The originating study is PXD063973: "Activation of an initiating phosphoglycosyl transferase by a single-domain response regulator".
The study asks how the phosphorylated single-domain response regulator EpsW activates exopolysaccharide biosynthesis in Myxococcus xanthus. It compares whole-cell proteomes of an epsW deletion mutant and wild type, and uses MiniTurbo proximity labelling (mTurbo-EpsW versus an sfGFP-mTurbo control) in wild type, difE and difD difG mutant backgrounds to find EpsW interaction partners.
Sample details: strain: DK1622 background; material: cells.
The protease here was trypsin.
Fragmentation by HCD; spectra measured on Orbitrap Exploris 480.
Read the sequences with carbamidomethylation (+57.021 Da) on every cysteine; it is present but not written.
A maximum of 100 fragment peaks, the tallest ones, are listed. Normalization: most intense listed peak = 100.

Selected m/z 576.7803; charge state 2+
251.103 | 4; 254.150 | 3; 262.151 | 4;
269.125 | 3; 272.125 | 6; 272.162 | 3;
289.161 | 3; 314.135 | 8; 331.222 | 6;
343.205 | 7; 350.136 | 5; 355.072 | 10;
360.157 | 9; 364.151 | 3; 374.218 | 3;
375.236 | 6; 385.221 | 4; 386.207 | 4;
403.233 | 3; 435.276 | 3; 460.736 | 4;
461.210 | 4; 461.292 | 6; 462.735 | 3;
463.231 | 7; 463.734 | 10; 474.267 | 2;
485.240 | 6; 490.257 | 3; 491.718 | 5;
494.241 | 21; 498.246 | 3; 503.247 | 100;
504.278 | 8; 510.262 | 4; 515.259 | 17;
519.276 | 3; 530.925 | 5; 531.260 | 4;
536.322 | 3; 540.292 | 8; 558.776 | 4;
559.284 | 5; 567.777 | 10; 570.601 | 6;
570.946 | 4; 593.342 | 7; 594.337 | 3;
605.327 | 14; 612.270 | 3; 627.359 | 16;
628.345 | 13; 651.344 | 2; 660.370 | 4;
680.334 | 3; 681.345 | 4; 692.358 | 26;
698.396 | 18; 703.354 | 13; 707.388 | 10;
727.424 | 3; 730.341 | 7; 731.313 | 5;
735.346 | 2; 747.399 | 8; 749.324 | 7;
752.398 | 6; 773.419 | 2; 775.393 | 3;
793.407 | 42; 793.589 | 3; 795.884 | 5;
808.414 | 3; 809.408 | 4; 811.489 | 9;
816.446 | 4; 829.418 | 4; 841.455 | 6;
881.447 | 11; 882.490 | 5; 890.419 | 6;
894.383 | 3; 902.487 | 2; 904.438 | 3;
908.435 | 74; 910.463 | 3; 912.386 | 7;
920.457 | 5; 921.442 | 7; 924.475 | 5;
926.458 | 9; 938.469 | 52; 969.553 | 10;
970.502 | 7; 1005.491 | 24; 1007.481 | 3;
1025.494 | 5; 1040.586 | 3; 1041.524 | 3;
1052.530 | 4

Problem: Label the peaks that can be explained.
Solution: {"y9++": 503.247, "y8+": 908.435, "y7+": 793.407, "y6+": 692.358, "y9+": 1005.491, "y9-H2O++": 494.241, "y5+": 605.327, "precursor-H2O++": 567.777, "b3+": 360.157, "y4+": 504.278, "int PDT": 314.135, "y3+": 375.236, "y8-H2O+": 890.419, "y2+": 262.151, "y7-H2O+": 775.393}

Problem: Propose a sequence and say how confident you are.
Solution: FPDTSTELSR
ID confidence: near certain, 99%